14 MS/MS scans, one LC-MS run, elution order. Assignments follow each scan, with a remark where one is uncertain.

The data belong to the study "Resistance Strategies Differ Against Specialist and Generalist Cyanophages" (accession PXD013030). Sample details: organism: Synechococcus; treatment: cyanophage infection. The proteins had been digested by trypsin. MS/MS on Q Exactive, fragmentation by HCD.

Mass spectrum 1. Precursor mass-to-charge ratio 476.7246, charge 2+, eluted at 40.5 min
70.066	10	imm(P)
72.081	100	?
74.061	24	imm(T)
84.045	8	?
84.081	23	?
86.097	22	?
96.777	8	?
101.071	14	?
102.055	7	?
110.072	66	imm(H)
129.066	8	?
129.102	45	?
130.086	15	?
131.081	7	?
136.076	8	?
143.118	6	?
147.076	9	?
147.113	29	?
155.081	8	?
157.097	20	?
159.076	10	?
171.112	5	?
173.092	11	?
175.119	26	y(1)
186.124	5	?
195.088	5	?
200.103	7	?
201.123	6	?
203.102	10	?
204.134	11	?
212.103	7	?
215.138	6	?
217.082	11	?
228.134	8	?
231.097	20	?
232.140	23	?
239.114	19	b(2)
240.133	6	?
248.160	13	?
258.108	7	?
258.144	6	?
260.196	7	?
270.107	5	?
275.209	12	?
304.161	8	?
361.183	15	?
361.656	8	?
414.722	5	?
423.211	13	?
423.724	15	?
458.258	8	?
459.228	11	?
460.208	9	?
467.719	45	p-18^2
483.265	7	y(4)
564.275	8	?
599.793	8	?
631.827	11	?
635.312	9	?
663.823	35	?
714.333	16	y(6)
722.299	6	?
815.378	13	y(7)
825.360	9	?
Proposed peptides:
1) HTAC(cam)PNPR - 0.55
Neutral mass: 951.435 Da

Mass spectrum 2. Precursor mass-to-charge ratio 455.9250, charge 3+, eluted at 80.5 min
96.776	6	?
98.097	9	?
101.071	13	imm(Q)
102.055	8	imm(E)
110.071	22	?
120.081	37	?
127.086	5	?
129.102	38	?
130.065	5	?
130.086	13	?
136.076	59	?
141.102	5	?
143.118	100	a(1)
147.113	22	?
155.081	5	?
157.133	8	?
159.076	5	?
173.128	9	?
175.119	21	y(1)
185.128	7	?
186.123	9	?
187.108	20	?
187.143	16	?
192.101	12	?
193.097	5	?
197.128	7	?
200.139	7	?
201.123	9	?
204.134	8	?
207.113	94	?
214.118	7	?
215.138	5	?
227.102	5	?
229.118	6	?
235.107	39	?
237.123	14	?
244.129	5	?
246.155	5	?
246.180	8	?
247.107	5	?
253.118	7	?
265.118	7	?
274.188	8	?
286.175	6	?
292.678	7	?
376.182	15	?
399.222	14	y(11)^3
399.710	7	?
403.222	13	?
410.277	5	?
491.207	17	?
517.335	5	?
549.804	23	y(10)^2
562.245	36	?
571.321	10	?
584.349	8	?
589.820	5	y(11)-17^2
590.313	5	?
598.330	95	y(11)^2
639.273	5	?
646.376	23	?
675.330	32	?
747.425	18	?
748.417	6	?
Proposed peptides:
1) (cam)-LPGSERPLVGQR - 0.35
Neutral mass: 1364.753 Da

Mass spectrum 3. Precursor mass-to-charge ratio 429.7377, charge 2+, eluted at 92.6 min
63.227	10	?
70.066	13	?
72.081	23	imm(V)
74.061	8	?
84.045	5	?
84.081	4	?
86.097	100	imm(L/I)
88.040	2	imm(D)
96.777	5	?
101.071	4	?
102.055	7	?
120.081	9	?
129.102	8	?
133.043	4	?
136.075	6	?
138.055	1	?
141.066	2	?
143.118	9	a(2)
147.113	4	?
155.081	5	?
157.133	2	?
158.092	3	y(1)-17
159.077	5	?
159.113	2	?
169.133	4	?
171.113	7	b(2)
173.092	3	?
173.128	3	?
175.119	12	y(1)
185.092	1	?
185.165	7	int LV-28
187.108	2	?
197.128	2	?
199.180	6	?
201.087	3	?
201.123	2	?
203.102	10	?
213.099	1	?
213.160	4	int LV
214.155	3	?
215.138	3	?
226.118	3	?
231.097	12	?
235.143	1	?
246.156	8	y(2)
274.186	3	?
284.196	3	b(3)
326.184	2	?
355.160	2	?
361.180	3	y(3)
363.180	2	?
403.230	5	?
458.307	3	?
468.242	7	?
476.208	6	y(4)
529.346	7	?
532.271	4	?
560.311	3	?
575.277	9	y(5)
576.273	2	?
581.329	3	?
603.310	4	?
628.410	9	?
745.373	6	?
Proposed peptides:
1) LGLVDDAR - 0.95
Neutral mass: 857.461 Da

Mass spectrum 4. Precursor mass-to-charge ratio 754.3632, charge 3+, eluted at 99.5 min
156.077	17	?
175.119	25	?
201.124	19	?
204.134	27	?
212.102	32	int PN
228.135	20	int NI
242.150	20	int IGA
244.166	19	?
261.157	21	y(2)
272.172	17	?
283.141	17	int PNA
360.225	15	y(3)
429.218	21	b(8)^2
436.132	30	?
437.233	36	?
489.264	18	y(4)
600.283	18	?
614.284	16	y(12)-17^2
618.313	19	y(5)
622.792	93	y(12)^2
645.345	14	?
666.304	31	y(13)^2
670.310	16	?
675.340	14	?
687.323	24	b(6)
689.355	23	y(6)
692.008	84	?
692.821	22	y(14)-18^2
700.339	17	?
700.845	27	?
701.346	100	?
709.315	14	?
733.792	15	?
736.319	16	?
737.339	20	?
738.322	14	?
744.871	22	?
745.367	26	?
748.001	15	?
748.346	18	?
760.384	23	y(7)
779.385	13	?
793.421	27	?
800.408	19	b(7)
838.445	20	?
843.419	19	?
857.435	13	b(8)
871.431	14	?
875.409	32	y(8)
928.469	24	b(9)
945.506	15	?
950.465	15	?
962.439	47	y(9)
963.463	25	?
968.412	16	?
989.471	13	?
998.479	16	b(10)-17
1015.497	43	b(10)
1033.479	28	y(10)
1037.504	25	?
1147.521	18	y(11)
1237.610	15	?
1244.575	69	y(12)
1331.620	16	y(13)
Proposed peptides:
1) C(cam)KVNANIGASPNASDAAEEVNK as its M+2 isotope - 0.99
Neutral mass: 2260.068 Da (M+2 peak)

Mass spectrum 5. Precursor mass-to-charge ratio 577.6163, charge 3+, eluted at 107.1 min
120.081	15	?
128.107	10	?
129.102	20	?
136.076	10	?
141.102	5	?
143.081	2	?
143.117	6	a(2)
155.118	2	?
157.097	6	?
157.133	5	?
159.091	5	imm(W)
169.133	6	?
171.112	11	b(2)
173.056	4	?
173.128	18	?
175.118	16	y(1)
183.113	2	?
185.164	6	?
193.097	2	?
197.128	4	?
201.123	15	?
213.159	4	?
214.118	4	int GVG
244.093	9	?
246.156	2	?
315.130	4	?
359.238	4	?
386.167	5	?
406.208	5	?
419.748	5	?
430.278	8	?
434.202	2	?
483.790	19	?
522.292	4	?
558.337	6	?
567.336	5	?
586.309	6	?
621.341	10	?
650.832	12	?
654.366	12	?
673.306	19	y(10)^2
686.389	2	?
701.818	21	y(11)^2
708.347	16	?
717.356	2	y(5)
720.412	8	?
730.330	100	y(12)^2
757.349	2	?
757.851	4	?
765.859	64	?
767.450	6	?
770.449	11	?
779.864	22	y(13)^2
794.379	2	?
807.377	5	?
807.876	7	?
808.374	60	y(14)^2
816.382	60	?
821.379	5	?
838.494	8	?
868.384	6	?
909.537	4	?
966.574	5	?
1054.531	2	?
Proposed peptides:
1) LGVGGPSWEEQERER as its M+2 isotope - 0.99
Neutral mass: 1729.827 Da (M+2 peak)

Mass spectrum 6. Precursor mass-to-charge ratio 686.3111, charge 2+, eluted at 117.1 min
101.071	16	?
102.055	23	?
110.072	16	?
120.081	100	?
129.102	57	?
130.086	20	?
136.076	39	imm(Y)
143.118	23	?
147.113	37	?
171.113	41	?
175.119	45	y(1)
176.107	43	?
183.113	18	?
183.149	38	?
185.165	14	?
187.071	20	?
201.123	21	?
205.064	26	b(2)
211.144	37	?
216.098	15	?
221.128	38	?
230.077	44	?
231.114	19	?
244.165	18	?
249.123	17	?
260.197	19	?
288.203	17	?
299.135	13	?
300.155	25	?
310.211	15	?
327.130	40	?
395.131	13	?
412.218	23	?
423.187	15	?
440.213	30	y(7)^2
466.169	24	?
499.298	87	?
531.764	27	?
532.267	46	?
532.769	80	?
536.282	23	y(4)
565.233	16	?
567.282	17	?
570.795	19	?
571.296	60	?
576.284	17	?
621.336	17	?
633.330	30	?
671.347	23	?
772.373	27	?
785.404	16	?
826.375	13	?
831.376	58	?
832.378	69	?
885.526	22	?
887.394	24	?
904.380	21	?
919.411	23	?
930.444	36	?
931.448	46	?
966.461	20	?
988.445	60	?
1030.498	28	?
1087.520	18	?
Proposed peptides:
1) GM(ox)LSSLDDPYTR as its M+1 isotope - 0.40
Neutral mass: 1370.608 Da (M+1 peak)

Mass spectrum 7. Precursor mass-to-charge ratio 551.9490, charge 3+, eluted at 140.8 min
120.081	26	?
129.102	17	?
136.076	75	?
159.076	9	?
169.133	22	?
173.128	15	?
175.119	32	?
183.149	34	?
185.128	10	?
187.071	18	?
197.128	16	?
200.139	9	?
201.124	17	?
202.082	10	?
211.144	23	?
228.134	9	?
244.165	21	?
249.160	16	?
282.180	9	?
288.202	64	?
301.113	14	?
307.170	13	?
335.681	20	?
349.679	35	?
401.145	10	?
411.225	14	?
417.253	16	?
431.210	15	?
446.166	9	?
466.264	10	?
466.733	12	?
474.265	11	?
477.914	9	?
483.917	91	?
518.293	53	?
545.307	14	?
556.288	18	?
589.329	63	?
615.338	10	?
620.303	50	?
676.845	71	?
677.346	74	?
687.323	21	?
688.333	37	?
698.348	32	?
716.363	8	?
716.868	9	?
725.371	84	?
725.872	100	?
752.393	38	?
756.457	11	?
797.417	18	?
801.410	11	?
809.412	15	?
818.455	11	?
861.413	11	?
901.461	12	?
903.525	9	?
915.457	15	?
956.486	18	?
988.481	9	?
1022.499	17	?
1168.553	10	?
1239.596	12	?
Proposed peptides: unassigned
Neutral mass: 1652.825 Da

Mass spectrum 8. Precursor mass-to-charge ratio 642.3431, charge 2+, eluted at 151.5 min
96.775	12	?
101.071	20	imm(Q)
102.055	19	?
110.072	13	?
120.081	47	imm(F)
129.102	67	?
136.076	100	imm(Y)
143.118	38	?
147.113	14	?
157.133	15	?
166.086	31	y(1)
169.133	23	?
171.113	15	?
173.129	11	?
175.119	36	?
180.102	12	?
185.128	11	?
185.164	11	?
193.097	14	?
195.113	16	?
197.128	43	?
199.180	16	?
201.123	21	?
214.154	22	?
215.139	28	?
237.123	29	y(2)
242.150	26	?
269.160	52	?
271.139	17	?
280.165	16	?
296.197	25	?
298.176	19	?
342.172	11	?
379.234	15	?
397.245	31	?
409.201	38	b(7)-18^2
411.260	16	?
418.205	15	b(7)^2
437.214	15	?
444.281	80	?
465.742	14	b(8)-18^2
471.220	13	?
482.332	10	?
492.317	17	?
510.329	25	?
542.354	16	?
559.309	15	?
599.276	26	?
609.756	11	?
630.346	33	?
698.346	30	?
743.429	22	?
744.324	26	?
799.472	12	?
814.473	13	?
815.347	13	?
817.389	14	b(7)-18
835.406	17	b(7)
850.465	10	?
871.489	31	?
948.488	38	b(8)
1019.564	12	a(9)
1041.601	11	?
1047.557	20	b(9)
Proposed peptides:
1) RSVYNQSLVAF - 0.45
Neutral mass: 1282.672 Da

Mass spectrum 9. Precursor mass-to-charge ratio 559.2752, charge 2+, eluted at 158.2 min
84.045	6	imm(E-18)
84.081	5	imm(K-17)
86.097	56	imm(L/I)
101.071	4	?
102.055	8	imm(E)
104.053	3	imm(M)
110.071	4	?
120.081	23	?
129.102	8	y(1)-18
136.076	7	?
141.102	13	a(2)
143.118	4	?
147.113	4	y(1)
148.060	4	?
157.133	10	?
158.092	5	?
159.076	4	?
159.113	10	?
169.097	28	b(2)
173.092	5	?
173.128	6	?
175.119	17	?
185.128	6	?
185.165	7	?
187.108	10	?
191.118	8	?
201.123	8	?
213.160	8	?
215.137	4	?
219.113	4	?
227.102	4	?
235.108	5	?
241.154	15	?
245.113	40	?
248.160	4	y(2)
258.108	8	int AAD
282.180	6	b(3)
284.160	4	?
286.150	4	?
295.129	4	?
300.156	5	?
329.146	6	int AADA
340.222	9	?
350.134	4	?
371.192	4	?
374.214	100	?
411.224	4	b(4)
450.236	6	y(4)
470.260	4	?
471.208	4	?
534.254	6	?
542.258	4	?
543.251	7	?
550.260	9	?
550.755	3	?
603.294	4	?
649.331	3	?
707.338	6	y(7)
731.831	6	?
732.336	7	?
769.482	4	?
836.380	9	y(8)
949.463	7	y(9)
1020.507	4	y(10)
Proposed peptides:
1) PAIEAADAMTK - 0.90
Neutral mass: 1116.536 Da

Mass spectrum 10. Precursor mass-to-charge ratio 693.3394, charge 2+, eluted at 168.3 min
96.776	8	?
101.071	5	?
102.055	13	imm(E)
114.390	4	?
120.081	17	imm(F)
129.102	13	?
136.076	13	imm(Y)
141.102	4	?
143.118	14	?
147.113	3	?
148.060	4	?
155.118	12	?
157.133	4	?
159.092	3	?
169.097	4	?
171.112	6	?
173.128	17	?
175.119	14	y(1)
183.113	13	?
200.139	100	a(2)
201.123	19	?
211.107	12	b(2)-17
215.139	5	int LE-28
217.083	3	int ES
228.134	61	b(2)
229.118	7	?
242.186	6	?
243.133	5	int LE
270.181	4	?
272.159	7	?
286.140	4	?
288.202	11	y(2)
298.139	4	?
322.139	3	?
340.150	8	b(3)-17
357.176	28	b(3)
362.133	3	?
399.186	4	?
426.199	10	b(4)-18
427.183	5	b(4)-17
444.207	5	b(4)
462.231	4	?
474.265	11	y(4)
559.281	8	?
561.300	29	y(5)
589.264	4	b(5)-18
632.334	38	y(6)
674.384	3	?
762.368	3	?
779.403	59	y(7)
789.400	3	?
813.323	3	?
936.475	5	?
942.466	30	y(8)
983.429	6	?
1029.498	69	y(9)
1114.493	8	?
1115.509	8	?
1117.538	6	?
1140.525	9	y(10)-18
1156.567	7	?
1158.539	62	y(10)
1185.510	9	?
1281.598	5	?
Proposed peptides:
1) NLESYFASGELR - 0.99
Neutral mass: 1384.664 Da

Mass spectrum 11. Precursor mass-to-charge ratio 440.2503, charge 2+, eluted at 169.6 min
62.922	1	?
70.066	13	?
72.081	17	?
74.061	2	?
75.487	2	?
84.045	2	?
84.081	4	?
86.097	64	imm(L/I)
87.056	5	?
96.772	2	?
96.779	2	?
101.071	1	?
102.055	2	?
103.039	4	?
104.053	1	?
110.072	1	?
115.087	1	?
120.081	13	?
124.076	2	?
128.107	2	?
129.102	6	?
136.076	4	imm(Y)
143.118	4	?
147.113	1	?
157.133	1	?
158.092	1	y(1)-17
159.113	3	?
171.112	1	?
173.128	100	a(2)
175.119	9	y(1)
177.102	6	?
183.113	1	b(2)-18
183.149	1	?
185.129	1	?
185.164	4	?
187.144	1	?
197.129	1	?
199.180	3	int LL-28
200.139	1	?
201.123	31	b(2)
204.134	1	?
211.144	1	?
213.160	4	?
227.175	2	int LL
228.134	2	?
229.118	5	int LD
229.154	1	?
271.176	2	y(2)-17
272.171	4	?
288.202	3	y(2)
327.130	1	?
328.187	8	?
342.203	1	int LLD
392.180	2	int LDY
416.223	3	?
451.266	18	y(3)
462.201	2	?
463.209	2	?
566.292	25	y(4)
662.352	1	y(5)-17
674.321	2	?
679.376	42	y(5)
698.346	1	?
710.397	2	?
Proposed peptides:
1) SLLDYIR - 0.98
Neutral mass: 878.486 Da

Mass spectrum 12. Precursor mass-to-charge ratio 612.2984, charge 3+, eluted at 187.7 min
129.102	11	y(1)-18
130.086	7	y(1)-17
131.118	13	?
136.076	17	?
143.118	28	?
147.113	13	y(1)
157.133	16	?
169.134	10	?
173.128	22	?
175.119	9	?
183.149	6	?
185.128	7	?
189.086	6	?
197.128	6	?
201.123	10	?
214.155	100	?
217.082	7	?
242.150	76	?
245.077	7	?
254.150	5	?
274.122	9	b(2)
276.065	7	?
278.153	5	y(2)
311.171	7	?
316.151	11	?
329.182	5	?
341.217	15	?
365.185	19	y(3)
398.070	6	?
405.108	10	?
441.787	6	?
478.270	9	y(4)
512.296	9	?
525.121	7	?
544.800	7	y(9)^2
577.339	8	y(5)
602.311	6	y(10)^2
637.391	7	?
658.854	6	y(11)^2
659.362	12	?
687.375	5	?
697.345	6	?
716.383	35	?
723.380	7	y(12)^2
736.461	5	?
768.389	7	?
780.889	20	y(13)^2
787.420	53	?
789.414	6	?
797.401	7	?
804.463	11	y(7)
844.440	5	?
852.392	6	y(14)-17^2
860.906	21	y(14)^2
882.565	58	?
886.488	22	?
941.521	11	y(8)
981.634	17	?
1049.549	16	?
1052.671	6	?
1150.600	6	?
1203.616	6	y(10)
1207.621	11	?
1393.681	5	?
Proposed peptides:
1) IC(cam)DELDFHNIVISMK as its M+1 isotope - 0.99
Neutral mass: 1833.873 Da (M+1 peak)

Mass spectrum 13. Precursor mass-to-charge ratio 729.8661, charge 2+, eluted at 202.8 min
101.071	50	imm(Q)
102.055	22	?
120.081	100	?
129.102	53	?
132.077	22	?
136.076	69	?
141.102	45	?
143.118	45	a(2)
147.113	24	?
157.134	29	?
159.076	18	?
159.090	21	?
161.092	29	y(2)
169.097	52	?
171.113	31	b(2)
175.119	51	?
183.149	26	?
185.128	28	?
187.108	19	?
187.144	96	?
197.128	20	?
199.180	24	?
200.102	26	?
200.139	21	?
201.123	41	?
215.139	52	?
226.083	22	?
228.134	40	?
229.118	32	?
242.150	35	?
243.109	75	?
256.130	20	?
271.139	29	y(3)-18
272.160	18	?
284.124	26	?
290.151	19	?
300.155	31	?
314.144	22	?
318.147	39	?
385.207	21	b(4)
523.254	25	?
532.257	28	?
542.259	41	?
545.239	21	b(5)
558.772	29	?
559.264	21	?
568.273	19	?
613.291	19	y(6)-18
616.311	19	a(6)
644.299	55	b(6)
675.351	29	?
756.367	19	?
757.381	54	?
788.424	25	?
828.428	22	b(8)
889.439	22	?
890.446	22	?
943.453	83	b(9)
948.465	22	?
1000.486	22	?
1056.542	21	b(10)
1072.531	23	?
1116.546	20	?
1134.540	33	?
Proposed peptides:
1) LGVDC(cam)VIADINQAA - 0.99
Neutral mass: 1457.718 Da

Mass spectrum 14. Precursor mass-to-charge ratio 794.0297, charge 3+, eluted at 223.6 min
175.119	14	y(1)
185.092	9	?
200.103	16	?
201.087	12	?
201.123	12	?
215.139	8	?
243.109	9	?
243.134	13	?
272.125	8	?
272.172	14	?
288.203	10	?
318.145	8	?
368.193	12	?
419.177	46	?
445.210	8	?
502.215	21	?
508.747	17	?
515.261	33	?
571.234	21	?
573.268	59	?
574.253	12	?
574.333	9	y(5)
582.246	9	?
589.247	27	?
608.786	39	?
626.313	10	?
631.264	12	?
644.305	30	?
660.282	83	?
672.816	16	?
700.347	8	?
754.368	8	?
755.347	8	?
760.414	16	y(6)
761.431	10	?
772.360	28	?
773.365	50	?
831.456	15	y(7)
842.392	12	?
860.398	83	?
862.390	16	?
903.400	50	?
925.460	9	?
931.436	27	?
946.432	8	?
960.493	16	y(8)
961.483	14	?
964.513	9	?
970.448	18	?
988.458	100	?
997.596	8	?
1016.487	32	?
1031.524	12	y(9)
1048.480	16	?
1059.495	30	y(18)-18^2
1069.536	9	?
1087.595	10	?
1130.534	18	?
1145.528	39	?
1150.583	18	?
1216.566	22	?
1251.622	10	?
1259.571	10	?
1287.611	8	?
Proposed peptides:
1) QDDADRWFDQAAEAWTQAVR as its M+1 isotope - 0.85
Neutral mass: 2379.067 Da (M+1 peak)